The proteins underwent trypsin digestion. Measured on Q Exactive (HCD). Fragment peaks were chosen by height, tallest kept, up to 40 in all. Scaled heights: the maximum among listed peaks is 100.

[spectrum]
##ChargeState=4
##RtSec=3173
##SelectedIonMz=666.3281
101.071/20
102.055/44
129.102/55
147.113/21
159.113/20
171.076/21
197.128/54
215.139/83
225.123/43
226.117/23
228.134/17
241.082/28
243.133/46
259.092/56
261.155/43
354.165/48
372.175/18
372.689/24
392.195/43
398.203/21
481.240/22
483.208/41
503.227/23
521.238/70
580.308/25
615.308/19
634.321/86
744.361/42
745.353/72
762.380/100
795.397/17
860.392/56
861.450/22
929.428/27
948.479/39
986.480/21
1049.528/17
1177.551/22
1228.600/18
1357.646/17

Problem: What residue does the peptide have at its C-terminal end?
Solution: Lysine (K).

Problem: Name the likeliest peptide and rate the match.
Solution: ELEEISERLEEAGGATSVQIEMNK, 99%

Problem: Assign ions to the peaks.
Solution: {"Imm-Q": 101.071, "a(1)": 102.055, "y(1)-H2O": 129.102, "y(1)": 147.113, "a(2)": 215.139, "b(2)-H2O": 225.123, "internal VQ": 228.134, "internal EE-H2O": 241.082, "b(2)": 243.133, "internal EE": 259.092, "y(2)": 261.155, "b(3)-H2O": 354.165, "b(3)": 372.175, "y(6)-H2O^2": 372.689, "y(3)": 392.195, "b(4)-H2O": 483.208, "y(4)-H2O": 503.227, "y(4)": 521.238, "y(5)": 634.321, "y(6)-NH3": 745.353, "y(6)": 762.380, "y(7)": 861.450, "y(8)": 948.479, "b(8)": 986.480, "y(9)": 1049.528, "b(10)": 1228.600, "b(11)": 1357.646}

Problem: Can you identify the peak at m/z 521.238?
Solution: m/z 521.238: y(4), the last 4 residues (EMNK), charge 1+.